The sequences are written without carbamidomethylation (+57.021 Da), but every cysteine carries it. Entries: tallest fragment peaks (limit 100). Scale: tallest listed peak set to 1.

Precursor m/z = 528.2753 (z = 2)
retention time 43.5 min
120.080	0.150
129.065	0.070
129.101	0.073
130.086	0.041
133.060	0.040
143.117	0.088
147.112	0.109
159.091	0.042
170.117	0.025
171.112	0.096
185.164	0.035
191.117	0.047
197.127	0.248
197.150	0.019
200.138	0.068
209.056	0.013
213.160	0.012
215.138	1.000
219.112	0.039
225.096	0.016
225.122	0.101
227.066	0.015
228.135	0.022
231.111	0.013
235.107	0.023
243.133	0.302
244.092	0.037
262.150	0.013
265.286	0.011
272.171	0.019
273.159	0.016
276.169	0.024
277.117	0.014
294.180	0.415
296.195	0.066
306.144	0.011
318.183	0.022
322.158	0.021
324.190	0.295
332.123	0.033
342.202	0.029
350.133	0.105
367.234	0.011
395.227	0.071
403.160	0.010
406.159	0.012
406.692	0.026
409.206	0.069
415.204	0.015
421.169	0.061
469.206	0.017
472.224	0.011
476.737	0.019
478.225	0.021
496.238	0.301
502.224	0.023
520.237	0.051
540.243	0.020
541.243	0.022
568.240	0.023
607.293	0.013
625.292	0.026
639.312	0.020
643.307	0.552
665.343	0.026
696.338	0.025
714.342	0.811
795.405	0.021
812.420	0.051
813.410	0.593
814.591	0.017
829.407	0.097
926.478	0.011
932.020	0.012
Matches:
* EIVAFSDFK, almost certain
Mods: none | Formula: C50H74N10O15 | Monoisotopic mass: 1054.5335 Da | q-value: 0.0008 | Protein: C-CAP/cofactor C-like domain-containing protein (cas-2, O02096) | Protein positions: 106-114 | Species: Caenorhabditis elegans
Peaks accounted for: F immonium (120.080); y1-18 (129.101); y1-17 (130.086); internal VA-28 (143.117); y1 (147.112); internal VA (171.112); internal IV-28 (185.164); internal AF-28 (191.117); internal IV (213.160); a2 (215.138); internal AF (219.112); b2-18 (225.122); internal FS (235.107); b2 (243.133); y2-18 (276.169); y2 (294.180); internal AFS (306.144); y5(2+) (322.158); b3-18 (324.190); internal FSD-18 (332.123); b3 (342.202); internal FSD (350.133); b4-18 (395.227); y3 (409.206); internal AFSD (421.169); y4-18 (478.225); y4 (496.238); y5-18 (625.292); y5 (643.307); y6-18 (696.338); y6 (714.342); y7-18 (795.405); y7 (813.410)

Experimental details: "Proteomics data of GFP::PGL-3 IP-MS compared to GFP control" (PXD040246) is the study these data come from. The analysed material came from Caenorhabditis elegans. Experimental condition: material: embryos; treatment: heat stress (26 °C); extract: GFP-Trap immunoprecipitation. Proteolysis was carried out with trypsin. Acquisition: HCD on Orbitrap Exploris 480.